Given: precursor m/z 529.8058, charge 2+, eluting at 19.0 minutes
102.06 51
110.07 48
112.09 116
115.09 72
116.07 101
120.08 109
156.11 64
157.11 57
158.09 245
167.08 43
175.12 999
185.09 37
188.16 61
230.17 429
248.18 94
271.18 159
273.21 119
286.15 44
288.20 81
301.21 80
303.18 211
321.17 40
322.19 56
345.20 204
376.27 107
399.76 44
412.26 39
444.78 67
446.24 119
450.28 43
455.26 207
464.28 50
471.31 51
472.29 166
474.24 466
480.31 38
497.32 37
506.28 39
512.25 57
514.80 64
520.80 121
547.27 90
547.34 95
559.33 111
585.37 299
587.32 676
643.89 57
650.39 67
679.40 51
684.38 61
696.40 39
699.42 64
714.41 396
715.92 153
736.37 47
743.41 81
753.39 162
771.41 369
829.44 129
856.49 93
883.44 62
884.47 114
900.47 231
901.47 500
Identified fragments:
175.12 y(1) +R
288.20 y(2) +L
472.29 y(4) +PS
585.37 y(5) +L
714.41 y(6) +E
345.20 b(1) +[TMT6plex]-D
474.24 b(2) +E
587.32 b(3) +L
684.38 b(4) +P
771.41 b(5) +S
157.11 y(1)-H2O
158.09 y(1)-NH3
271.18 y(2)-NH3
455.26 y(4)-NH3
696.40 y(6)-H2O
753.39 b(5)-H2O
446.24 a(2)
559.33 a(3)
743.41 a(5)
520.80 precursor-H2O(2+)
167.08 int PS-H2O
185.09 int PS
102.06 E immonium
112.09 R-NH3 immonium
230.17 cleaved tag
Peptide candidates:
1) [TMT6plex]-DELPSLR: 99%
Precursor mass error: -0.0 ppm
Matched intensity: 62%
From protein: Secretory phospholipase A2 receptor (PLA2R1, A0A8V0ZHQ7)
Location: 28-34
Taxon: Gallus gallus
Neutral mass: 1057.597 Da
Order taken from the database: none

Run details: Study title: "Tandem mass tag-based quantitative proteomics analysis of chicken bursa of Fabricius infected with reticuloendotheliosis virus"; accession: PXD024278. Source species: Gallus gallus. Recorded for this sample: strain: specific-pathogen-free chicken; material: bursa of Fabricius; fraction: 5. The proteins had been digested by trypsin. Which instrument and fragmentation? Q Exactive Plus and HCD.